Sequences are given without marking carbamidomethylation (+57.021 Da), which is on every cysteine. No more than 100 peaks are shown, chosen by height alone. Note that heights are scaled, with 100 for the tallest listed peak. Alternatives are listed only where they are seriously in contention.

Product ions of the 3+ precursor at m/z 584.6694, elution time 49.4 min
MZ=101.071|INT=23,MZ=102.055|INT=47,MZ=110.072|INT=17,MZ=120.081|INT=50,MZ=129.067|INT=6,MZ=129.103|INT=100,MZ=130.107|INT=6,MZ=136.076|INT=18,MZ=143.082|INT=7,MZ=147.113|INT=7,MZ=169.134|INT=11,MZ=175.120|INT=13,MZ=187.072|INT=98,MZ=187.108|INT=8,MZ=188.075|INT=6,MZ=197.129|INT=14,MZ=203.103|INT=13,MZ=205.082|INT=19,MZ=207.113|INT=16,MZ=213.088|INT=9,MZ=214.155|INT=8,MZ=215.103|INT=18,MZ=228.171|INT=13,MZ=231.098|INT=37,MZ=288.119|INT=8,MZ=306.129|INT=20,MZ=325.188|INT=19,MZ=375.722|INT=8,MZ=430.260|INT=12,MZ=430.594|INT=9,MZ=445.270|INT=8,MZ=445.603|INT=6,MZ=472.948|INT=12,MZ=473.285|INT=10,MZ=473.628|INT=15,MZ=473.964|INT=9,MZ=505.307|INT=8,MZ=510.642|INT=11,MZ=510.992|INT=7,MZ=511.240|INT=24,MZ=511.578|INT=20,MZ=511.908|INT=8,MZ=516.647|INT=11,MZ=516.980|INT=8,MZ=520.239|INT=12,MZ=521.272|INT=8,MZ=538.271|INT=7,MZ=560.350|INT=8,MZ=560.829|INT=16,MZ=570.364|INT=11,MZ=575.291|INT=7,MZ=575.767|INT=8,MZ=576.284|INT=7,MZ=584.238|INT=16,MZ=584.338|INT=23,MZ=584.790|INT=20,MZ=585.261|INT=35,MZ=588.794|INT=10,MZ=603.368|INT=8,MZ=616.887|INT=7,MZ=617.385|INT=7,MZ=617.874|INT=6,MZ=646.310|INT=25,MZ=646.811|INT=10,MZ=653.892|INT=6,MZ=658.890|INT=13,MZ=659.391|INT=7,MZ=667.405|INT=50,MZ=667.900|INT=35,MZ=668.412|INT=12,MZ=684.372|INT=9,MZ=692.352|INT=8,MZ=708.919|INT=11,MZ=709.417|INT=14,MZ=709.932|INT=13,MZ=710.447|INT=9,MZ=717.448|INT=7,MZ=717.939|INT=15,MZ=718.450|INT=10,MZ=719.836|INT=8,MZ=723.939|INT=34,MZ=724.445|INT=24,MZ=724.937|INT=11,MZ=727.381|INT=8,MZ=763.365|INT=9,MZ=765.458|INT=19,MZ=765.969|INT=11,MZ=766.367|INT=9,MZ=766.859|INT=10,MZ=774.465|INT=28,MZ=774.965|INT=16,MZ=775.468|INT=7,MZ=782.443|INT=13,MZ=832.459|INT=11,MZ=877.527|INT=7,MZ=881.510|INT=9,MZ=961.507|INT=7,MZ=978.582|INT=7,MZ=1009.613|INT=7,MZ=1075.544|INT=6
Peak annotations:
  205.082 y2 +EG
  306.129 y3 +T
  215.103 b2 +VD
  570.364 b5 +VKK
  782.443 b7 +PD
  881.510 b8 +V
  1009.613 b9 +K
  505.307 b9^2+
  603.368 b11^2+ +PV
  723.939 b13^2+ +QI
  774.465 b14^2+ +T
  187.072 y2-18
  288.119 y3-18
  658.890 b12-17^2+
  765.458 b14-18^2+
  187.108 a2
  325.188 internal PVQ
  101.071 Imm-Q
  102.055 Imm-E
  188.075 y2-18 iso1
  659.391 b12-17^2+ iso1
  724.445 b13^2+ iso1
  774.965 b14^2+ iso1
  775.468 b14^2+ iso2
Rank 1: VDVKKPDVKPVQITEG (prob. 99%)
Mods: none
Molecular formula: C78H134N20O25
Calculated mass: 1750.9829 Da
Share of listed intensity explained: 31%
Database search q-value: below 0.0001
Observed mass: 1750.986 Da
Residues the ladder does not order: V1-D2, V3-K5, P6-D7, P10-V11, Q12-I13, E15-G16

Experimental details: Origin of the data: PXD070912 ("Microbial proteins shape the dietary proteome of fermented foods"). Recorded for this sample: material: tempeh; extract: SDS lysate, S-Trap tryptic peptides. Proteins were proteolysed with trypsin. Precursors were fragmented using HCD; instrument: Orbitrap Exploris 480.